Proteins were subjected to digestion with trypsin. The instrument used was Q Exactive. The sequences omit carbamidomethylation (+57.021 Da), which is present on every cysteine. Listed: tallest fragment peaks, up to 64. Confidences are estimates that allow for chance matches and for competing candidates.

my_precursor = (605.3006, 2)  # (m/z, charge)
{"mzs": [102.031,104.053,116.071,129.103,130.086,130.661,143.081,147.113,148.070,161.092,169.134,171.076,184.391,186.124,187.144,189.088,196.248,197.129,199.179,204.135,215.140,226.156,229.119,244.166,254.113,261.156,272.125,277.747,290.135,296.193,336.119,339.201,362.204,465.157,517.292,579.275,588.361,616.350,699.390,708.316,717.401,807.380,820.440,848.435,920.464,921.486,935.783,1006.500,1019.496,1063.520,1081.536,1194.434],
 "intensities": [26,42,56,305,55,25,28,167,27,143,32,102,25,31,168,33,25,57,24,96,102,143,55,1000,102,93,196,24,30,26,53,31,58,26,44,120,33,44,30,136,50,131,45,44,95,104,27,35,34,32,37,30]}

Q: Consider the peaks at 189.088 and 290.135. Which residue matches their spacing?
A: The separation is 101.047, consistent with threonine (T) at residue mass 101.048.

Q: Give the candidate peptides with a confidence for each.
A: TSTLVEYGDPK
Match probability: 99%

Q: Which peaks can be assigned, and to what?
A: y1 +K = 147.113; y2 +P = 244.166; y5 +YGD = 579.275; y6 +E = 708.316; y7 +V = 807.380; y8 +L = 920.464; b2 +TS = 189.088; b3 +T = 290.135; y1-H2O = 129.103; y1-NH3 = 130.086; y2-H2O = 226.156; b2-H2O = 171.076; b3-H2O = 272.125; a2 = 161.092; int TL-CO = 187.144; int TL-H2O = 197.129; int TL = 215.140; int VE = 229.119; int YGD = 336.119